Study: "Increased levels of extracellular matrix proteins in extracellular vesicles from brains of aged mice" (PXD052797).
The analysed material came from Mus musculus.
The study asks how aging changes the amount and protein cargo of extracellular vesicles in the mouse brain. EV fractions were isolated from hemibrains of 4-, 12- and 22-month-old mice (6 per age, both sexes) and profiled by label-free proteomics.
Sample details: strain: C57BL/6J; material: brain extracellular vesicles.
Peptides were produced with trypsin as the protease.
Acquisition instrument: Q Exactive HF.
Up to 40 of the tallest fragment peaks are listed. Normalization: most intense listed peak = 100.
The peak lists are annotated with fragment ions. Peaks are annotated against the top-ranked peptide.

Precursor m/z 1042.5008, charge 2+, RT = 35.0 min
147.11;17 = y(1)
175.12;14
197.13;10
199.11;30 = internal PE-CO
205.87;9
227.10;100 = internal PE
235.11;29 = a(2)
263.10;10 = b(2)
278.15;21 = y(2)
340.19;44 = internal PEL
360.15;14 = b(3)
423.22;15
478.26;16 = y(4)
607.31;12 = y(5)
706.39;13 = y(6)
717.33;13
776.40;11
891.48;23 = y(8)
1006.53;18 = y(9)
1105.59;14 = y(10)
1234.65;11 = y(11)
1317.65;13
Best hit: DFPELTM[Oxidation]EVDGKVESIMK
Confidence: firm
PTMs: oxidation on M7; Formula: C90H146N20O32S2; Calculated monoisotopic mass: 2082.9853 Da; Mass error: +0.8 ppm; Share of listed intensity explained: 82%; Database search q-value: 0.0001; Protein match: V-type proton ATPase catalytic subunit A (Atp6v1a, P50516); Protein positions: 290-307; Neutral mass: 2082.987 Da